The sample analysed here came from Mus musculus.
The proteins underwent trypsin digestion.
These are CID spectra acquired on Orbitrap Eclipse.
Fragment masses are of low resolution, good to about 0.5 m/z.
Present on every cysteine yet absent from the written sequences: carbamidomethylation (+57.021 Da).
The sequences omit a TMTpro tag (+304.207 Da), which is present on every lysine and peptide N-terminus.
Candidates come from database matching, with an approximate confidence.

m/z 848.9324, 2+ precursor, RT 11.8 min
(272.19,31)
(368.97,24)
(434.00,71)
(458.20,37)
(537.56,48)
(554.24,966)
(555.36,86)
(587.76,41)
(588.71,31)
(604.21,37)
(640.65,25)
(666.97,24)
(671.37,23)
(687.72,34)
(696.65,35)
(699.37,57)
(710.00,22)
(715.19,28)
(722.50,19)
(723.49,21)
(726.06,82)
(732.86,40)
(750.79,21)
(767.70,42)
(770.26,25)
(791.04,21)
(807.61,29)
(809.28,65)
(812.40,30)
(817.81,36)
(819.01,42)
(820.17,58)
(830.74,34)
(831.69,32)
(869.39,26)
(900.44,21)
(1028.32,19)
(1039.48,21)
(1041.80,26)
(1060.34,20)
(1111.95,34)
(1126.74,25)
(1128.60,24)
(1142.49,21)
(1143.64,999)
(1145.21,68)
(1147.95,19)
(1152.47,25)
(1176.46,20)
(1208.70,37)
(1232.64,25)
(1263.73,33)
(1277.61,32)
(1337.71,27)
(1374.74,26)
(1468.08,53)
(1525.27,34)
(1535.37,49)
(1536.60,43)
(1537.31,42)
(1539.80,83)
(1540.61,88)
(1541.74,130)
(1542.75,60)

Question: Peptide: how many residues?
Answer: The peptide has 12 residues.

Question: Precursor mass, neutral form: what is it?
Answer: The neutral mass is 1695.850 Da, from (m/z − 1.00728) × 2.

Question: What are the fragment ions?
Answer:
mz,ion
272.19,y2
554.24,y5
869.39,y8
1263.73,y11
699.37,b3
1143.64,b7
671.37,a3
555.36,y5 isotope

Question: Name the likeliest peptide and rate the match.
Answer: EHQESLDPANPR (firm, 99%)